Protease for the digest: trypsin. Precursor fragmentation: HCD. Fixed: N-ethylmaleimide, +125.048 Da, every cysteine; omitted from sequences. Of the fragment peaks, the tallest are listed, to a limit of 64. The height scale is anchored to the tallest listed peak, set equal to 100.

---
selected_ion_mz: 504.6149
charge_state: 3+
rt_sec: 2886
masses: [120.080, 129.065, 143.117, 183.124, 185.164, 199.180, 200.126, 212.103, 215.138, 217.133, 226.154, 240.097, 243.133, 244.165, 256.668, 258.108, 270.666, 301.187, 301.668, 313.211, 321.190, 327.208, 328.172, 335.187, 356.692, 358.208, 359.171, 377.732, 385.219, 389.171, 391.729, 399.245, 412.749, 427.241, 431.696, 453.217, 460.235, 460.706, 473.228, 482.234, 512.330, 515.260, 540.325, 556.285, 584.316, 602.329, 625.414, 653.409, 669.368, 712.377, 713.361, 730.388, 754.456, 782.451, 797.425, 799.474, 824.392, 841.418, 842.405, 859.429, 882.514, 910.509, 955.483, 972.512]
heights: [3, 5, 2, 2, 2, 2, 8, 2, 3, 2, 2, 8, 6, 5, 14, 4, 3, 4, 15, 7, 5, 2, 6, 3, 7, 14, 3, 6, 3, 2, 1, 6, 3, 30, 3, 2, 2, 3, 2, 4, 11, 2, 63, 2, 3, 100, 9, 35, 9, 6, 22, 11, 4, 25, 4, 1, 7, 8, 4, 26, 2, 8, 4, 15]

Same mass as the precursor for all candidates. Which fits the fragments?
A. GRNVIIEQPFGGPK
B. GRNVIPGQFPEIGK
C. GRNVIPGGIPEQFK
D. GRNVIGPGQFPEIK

A

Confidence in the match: 0.99
Annotated peaks: imm F at 120.080, int(GGP) at 212.103, int(IE-CO) at 215.138, y2-H2O at 226.154, int(EQ-H2O) at 240.097, int(IE) at 243.133, y2 at 244.165, int(EQ) at 258.108, b5^2+ at 270.666, y3 at 301.187, y6^2+ at 301.668, b6^2+ at 327.208, b3 at 328.172, y4 at 358.208, int(PFGG) at 359.171, b7^2+ at 391.729, a4 at 399.245, b4 at 427.241, a5 at 512.330, b5 at 540.325, y6 at 602.329, a6 at 625.414, b6 at 653.409, y7-NH3 at 713.361, y7 at 730.388, a7 at 754.456, b7 at 782.451, y8-H2O at 841.418, y8-NH3 at 842.405, y8 at 859.429, a8 at 882.514, b8 at 910.509, y9-NH3 at 955.483, y9 at 972.512